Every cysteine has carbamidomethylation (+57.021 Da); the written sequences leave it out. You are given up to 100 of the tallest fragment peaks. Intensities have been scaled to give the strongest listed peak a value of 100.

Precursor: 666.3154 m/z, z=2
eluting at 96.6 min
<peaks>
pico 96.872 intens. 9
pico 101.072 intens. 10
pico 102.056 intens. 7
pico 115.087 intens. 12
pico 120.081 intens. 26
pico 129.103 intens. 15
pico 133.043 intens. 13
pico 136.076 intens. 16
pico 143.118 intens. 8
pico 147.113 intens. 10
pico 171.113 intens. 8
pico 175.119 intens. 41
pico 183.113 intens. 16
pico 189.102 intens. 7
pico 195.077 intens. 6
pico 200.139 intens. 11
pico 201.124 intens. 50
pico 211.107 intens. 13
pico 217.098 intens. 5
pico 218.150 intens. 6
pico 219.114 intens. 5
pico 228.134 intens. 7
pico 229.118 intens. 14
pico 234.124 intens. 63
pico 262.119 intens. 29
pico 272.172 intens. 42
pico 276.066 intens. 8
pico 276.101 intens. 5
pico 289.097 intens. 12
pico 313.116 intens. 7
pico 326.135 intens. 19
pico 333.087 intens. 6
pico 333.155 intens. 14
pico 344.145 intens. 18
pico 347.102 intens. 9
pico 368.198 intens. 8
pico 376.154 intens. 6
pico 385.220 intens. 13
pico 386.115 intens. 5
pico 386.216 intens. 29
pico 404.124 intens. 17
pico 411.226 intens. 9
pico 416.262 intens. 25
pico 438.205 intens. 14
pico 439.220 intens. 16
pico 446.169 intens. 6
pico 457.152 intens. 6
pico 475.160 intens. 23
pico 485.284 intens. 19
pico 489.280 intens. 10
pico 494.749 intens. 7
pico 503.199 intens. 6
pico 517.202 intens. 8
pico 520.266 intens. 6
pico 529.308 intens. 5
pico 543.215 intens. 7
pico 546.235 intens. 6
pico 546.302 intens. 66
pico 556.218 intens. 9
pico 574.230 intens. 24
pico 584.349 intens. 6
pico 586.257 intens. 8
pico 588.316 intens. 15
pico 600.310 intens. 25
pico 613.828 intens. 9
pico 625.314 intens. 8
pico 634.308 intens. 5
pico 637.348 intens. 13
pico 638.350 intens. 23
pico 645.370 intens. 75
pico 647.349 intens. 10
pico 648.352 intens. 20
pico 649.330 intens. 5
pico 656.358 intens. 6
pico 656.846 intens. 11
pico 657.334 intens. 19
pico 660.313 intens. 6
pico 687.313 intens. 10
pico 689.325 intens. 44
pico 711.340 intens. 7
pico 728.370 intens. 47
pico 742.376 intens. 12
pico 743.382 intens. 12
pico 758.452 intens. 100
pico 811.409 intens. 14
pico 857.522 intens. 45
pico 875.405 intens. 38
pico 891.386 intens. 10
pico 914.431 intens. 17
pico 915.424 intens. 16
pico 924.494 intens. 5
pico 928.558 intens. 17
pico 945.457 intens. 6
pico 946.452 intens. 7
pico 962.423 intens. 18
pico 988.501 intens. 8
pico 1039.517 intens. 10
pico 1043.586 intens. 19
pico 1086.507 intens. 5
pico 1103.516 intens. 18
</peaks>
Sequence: EVDLM[Oxidation]QDVNPR
Estimated probability: 0.99
Monoisotopic mass: 1330.6187 Da; Error: -1.9 ppm; Bond coverage: 9 of 10; Measured neutral mass: 1330.616 Da; Residues the ladder does not order: E1-V2
Fragment assignments:
101.072  Q immonium
102.056  a1
175.119  y1
201.124  a2
211.107  b2-18
229.118  b2
272.172  y2
326.135  b3-18
344.145  b3
376.154  int(DLM[Oxidation])
386.216  y3
438.205  y7^2
439.220  b4-18
485.284  y4
494.749  y8^2
586.257  b5-18
600.310  y5
711.340  y6-17
728.370  y6
811.409  y7-64
875.405  y7
924.494  y8-64
1039.517  y9-64
1103.516  y9

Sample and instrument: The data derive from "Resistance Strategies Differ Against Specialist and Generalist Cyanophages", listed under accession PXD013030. Sample conditions: organism: Synechococcus; treatment: cyanophage infection. The protease used was trypsin. Measured on Q Exactive (HCD).